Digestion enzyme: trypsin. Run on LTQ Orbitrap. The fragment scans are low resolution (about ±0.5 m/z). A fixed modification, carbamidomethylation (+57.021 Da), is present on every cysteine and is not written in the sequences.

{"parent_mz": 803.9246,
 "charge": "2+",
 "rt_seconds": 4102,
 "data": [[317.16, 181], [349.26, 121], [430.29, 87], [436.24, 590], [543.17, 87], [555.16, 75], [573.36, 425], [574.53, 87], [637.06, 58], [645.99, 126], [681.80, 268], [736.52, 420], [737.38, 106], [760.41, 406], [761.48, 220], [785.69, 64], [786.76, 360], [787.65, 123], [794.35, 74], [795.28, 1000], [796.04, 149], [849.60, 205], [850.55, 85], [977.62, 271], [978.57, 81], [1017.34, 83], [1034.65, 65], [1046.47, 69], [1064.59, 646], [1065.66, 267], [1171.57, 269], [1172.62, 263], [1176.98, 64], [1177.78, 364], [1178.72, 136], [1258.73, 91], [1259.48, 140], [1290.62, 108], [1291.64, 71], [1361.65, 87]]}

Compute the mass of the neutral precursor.
Subtract 1.00728 from the m/z and multiply the result by 2: 1605.835 Da.

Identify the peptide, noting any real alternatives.
NMALLSQLYHSPAR[+6.0201], probability 0.99

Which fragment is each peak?
317.16: b3 | 349.26: y3 | 430.29: b4 | 436.24: y4 | 543.17: b5 | 555.16: y5-18 | 573.36: y5 | 574.53: y5 M+1 | 637.06: y11-18^2 | 645.99: y11^2 | 681.80: y12^2 | 736.52: y6 | 737.38: y6 M+1 | 795.28: precursor-18^2 | 849.60: y7 | 850.55: y7 M+1 | 977.62: y8 | 978.57: y8 M+1 | 1034.65: b9 | 1046.47: y9-18 | 1064.59: y9 | 1065.66: y9 M+1 | 1171.57: b10 | 1177.78: y10 | 1178.72: y10 M+1 | 1258.73: b11 | 1290.62: y11 | 1291.64: y11 M+1 | 1361.65: y12

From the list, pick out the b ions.
b3, b4, b5, b9, b10 and b11.

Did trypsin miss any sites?
No site was missed.

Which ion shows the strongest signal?
m/z 795.28 is precursor-18^2: the whole peptide after loss of water.

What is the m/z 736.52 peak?
m/z 736.52 represents y6, namely the last 6 residues (YHSPAR), charge 1+.